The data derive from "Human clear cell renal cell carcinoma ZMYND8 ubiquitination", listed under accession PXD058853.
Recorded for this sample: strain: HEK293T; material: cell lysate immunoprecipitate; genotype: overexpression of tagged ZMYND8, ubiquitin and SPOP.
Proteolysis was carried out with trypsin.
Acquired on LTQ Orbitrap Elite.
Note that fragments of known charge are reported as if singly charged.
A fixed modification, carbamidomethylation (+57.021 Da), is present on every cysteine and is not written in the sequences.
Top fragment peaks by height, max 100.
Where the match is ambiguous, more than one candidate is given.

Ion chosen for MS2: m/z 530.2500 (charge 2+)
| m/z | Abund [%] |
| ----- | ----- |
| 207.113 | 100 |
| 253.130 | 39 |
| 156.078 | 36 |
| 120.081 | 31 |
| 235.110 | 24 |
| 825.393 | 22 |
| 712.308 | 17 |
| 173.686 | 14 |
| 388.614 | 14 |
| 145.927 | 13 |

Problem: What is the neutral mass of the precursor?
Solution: From (m/z − 1.00728) × 2 we get 1058.485 Da.

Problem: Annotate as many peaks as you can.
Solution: {"y1 +H": 156.08, "y2 +P": 253.13, "y6": 712.31, "y7 +L": 825.39, "b2 +SF": 235.11, "a2": 207.11, "imm. F": 120.08}

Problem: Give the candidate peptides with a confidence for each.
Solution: SFLDNVMPH
Estimated confidence: secure, 99%

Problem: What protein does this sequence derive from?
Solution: Trinucleotide repeat-containing gene 6A protein (TNRC6A, Q8NDV7), residues 1485 to 1493.